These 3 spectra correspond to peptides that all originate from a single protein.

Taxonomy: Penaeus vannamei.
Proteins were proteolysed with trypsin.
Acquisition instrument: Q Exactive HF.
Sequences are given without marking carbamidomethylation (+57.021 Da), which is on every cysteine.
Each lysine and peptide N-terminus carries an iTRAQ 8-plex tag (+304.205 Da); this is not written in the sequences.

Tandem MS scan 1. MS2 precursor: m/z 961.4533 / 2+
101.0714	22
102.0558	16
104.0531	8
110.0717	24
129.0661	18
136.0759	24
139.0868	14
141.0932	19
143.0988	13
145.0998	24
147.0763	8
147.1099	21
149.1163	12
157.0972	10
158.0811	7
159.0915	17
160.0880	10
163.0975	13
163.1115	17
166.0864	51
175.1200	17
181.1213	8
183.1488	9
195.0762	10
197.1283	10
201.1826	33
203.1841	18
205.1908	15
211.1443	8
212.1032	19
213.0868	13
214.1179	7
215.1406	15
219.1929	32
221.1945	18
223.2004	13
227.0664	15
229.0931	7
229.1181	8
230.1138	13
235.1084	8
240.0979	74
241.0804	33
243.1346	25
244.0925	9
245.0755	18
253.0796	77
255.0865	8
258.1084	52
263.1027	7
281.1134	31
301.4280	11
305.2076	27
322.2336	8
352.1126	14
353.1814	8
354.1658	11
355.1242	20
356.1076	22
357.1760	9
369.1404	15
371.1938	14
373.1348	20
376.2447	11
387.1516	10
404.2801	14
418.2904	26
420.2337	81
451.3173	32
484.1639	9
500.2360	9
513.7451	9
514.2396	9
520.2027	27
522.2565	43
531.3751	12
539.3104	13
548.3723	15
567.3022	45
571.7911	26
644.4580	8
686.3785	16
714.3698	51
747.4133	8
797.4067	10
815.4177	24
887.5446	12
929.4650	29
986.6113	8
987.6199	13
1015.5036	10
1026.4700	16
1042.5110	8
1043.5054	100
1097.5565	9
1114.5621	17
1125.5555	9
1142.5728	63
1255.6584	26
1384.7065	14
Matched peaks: 166.09 is y1 +F | 281.11 is y2 +D | 420.23 is b1 +D | 567.30 is b2 +F | 714.37 is b3 +F | 815.42 is b4 +T | 929.47 is b5 +N | 1043.51 is b6 +N | 1142.57 is b7 +V | 1255.66 is b8 +L | 1384.71 is b9 +E | 263.10 is y2-H2O | 520.20 is y4-H2O | 797.41 is b4-H2O | 1026.47 is b6-NH3 | 1125.56 is b7-NH3 | 539.31 is a2 | 686.38 is a3 | 1015.50 is a6 | 353.18 is internal LEQ-H2O | 355.12 is internal QED-H2O | 369.14 is internal EQE-H2O | 371.19 is internal LEQ | 373.13 is internal QED | 387.15 is internal EQE | 500.24 is internal LEQE | 101.07 is immonium Q | 102.06 is immonium E
Candidates: {"DFFTNNVLEQEDF": "firm, 99%"}

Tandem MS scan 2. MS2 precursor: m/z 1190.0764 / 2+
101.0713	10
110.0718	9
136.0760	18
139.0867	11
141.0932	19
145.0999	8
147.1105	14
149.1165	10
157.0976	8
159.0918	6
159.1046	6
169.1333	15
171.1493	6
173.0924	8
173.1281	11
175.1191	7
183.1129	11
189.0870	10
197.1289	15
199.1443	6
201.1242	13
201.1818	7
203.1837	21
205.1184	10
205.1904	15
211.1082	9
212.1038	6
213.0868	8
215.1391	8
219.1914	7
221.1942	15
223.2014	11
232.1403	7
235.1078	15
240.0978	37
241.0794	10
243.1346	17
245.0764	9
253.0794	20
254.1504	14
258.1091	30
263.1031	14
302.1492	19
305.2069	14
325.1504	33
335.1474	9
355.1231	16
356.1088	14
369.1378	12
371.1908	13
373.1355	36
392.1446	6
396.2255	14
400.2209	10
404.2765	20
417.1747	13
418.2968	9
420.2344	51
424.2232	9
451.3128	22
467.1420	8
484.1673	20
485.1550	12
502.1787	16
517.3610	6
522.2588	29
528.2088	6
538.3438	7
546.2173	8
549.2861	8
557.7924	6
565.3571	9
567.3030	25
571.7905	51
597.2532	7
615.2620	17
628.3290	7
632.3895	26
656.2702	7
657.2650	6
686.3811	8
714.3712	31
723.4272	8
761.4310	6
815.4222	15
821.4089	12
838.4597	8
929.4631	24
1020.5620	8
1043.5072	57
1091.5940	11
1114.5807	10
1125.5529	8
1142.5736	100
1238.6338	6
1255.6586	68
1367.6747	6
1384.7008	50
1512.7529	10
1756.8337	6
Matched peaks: 205.12 is y2 +VS | 420.23 is b1 +D | 567.30 is b2 +F | 714.37 is b3 +F | 815.42 is b4 +T | 929.46 is b5 +N | 1043.51 is b6 +N | 1142.57 is b7 +V | 1255.66 is b8 +L | 1384.70 is b9 +E | 1512.75 is b10 +Q | 1756.83 is b12 +ED | 1125.55 is b7-NH3 | 1238.63 is b8-NH3 | 1367.67 is b9-NH3 | 686.38 is a3 | 1114.58 is a7 | 355.12 is internal QED-H2O | 371.19 is internal LEQ | 373.14 is internal QED | 392.14 is internal EDF | 502.18 is internal EQED | 101.07 is immonium Q
Candidates: {"DFFTNNVLEQEDFATVVS": "firm, 99%"}

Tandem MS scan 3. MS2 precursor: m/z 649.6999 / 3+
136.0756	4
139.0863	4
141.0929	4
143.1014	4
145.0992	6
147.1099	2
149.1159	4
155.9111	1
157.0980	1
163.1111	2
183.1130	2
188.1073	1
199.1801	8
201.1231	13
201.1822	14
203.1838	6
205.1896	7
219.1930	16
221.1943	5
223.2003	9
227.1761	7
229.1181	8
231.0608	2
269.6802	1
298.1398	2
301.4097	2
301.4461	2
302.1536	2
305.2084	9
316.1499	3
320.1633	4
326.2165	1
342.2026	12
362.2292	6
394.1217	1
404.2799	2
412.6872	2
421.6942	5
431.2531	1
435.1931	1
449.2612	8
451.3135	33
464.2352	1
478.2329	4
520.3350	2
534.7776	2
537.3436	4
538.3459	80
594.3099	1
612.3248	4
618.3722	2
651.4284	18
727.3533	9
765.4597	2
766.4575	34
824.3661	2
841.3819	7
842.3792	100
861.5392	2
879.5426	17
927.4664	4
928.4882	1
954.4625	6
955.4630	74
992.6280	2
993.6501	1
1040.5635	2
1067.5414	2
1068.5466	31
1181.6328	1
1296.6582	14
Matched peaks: 451.31 is y1 +K | 538.35 is y2 +S | 269.68 is y2^2 | 651.43 is y3 +I | 326.22 is y3^2 | 766.46 is y4 +D | 879.54 is y5 +L | 992.63 is y6 +L | 362.23 is b1 +G | 449.26 is b2 +S | 612.32 is b3 +Y | 727.35 is b4 +N(+0.98) | 842.38 is b5 +D | 955.46 is b6 +I | 1068.55 is b7 +L | 1181.63 is b8 +L | 1296.66 is b9 +D | 520.34 is y2-H2O | 861.54 is y5-H2O | 431.25 is b2-H2O | 594.31 is b3-H2O | 824.37 is b5-H2O | 927.47 is a6 | 183.11 is internal IS-H2O | 199.18 is internal IL-CO | 201.12 is internal IS | 227.18 is internal IL | 229.12 is internal DI | 231.06 is internal N(+0.98)D | 298.14 is internal DIS-H2O | 316.15 is internal DIS | 342.20 is internal DIL | 394.12 is internal YN(+0.98)D | 136.08 is immonium Y | 305.21 is intact tag
Candidates: {"GSYN(+0.98)DILLDISK": "firm, 99%"}

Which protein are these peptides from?
Uncharacterized protein (C7M84_016166, A0A3R7QFI6).

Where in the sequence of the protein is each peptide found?
GSYNDILLDISK (23-34), DFFTNNVLEQEDF (35-47), DFFTNNVLEQEDFATVVS (35-52).

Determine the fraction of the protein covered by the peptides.
25%, that is 30 of 121 residues.